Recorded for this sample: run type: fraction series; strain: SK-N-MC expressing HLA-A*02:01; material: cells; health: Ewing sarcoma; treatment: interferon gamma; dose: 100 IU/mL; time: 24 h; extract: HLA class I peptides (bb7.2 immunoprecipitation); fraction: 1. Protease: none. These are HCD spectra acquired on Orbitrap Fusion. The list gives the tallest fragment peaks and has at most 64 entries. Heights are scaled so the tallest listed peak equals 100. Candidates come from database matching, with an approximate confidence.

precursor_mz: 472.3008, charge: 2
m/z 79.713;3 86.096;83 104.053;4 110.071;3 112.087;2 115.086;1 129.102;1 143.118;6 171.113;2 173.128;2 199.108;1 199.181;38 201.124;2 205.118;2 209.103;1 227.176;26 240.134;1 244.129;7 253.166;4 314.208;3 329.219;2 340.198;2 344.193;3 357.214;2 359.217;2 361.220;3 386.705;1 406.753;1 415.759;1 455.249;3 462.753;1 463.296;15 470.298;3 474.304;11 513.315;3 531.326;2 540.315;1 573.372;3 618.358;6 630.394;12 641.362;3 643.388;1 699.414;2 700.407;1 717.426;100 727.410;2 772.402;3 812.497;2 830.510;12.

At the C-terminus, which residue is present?
Valine [V].

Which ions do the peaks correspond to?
{"205.118": "y2 +SV", "361.220": "y3 +R", "474.304": "y4 +I", "573.372": "y5 +V", "630.394": "y6 +G", "717.426": "y7 +S", "359.217": "y7++", "830.510": "y8 +L", "415.759": "y8++", "227.176": "b2 +IL", "314.208": "b3 +S", "470.298": "b5 +GV", "344.193": "y3-NH3", "699.414": "y7-H2O", "812.497": "y8-H2O", "406.753": "y8-H2O++", "199.181": "a2", "463.296": "precursor-H2O++", "173.128": "internal-LS-CO", "201.124": "internal-LS", "244.129": "internal-SGV", "357.214": "internal-LSGV", "86.096": "L/I immonium", "112.087": "R-NH3 immonium"}

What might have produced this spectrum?
* ILSGVIRSV (prob. 0.99)
Likely co-fragmented peptide: GLMTTVHAI, charge 2, m/z 471.76; its peaks: b2 171.113, y3 340.198, y5 540.315, y6 641.362, y7 772.402